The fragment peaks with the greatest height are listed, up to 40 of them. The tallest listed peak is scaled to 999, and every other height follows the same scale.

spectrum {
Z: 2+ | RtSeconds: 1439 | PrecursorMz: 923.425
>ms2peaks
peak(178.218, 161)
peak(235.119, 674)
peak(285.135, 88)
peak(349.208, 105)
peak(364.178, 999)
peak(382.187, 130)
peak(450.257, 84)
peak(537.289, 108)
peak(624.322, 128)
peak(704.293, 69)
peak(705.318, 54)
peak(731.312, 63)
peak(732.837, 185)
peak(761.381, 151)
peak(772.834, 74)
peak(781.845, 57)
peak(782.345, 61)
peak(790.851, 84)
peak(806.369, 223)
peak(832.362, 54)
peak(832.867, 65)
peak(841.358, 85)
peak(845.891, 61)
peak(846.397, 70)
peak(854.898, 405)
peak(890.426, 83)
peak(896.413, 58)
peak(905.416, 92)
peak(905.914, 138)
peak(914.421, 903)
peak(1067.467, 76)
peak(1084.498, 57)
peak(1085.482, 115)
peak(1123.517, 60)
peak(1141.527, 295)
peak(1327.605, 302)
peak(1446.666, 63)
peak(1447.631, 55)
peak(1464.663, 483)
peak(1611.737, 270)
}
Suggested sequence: HPFHWGGHEHSSTTTK (very strong, 99%)
Elemental formula: C82H112N26O24
Calculated mass: 1844.8343 Da
Share of listed intensity explained: 86%
Backbone bonds with an ion: 12 of 15
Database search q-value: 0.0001
Order taken from the database: G7-H8, T14-K16
Ions assigned:
* 364.178 = b3-H2O
* 914.421 = precursor-H2O^2
* 235.119 = b2
* 1464.663 = y13
* 854.898 = y15^2
* 1327.605 = y12
* 1141.527 = y11
* 1611.737 = y14
* 806.369 = y14^2
* 732.837 = y13^2
* 761.381 = y7
* 382.187 = b3
* 624.322 = y6
* 1085.482 = b9
* 537.289 = y5
* 349.208 = y3
* 285.135 = internal FH
* 450.257 = y4
* 790.851 = b14-H2O^2
* 890.426 = y8
* 1067.467 = b9-H2O
* 846.397 = y15-H2O^2+i
* 1446.666 = y13-H2O
* 845.891 = y15-H2O^2
* 1123.517 = y11-H2O
* 1084.498 = y10
* 1447.631 = y13-NH3

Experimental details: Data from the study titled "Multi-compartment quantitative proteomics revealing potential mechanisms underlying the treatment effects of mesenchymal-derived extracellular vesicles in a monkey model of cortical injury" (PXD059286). Organism of origin: Macaca mulatta. The sample: material: depleted plasma; health: cortical injury of primary motor cortex; time: 14 days after injury (before second infusion). Enzyme used for proteolysis: trypsin. Mass spectrometer Orbitrap Fusion Lumos, fragmentation HCD.